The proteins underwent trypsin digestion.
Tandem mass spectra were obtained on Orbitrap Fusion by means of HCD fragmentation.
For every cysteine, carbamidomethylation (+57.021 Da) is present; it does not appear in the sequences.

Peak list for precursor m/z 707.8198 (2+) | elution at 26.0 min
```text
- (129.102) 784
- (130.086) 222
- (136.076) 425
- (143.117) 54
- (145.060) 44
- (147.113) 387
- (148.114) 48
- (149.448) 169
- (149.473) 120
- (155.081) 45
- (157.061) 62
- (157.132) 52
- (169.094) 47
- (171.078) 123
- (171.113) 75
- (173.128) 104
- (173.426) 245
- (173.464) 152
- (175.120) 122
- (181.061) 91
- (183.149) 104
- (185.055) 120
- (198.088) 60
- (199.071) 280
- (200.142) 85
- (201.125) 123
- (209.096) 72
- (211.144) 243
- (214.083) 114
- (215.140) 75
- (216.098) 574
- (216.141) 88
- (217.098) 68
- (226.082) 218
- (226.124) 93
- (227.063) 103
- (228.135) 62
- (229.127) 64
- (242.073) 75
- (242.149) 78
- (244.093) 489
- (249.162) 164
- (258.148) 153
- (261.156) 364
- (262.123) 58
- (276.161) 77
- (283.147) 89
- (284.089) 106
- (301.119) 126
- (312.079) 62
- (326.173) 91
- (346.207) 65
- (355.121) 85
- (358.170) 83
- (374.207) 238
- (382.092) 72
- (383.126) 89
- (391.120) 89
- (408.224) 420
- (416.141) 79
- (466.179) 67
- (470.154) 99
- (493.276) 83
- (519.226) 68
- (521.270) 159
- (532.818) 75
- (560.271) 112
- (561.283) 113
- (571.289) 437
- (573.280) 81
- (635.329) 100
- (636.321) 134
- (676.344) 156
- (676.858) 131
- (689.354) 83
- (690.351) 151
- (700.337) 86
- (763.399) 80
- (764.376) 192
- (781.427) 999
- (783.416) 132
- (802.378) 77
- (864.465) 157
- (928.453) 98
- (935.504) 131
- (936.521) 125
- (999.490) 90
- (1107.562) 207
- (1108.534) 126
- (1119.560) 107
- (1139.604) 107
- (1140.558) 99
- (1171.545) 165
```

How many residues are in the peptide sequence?
It has 12 residues.

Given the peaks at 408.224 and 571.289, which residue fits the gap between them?
Subtraction gives 163.065, which matches the residue mass of tyrosine (Y) (163.063).

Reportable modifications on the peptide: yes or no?
Yes. Modification entry: oxidation on M6.

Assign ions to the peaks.
147.113: y1 +K
261.156: y2 +N
408.224: y3 +F
571.289: y4 +Y
781.427: y6 +PL
928.453: y7 +M[Oxidation]
999.490: y8 +A
1171.545: y10 +GD
244.093: b2 +NE
416.141: b4 +GD
129.102: y1-H2O
130.086: y1-NH3
864.465: y7-CH4SO
935.504: y8-CH4SO
226.082: b2-H2O
284.089: b3-NH3
470.154: b5-NH3
216.098: a2
374.207: PLY internal
136.076: imm(Y)
148.114: y1 isotope

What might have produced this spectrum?
NEGDAM[Oxidation]PLYFNK
ID confidence: 99%

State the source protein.
Peptidase S8/S53 domain-containing protein (HMPREF0397_0469, D5RB84), residues 299 to 310.